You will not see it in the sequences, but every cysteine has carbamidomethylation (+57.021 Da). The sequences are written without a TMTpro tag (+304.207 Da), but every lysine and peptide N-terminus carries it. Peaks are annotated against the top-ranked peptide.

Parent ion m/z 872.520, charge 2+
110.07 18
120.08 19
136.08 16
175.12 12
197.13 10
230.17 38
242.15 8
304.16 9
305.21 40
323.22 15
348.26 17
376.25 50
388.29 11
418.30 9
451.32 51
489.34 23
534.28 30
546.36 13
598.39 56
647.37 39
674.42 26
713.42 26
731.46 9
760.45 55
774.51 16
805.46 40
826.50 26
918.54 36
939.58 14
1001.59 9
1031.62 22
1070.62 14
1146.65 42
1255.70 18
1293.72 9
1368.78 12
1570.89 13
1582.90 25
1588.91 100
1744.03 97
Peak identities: 120.08 is imm. F, 305.21 is whole tag, 348.26 is a1, 376.25 is b1, 451.32 is y1, 489.34 is b2, 546.36 is b3, 598.39 is y2, 674.42 is b4, 713.42 is y3, 805.46 is b5, 826.50 is y4, 918.54 is b6, 939.58 is y5, 1031.62 is b7, 1070.62 is y6, 1146.65 is b8, 1255.70 is y8, 1293.72 is b9, 1368.78 is y9, 1744.03 is precursor
Possible sequences:
#1 ALGQMLLDFK, 99%
Mods: only the fixed ones
Monoisotopic mass: 1743.0250 Da
Cleavages seen: 9 of 9
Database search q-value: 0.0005
Observed mass: 1743.025 Da
Order not shown by the fragments: none

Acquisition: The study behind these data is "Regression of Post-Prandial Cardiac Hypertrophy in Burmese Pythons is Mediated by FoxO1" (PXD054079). Sample organism: Python bivittatus. The sample: material: heart ventricle tissue; mixed: pooled feeding timepoints (TMT multiplex). The digest was prepared with trypsin. What were the spectra measured on? Q Exactive HF-X. Where isotope peaks gave a fragment's charge, it was converted to its singly charged m/z.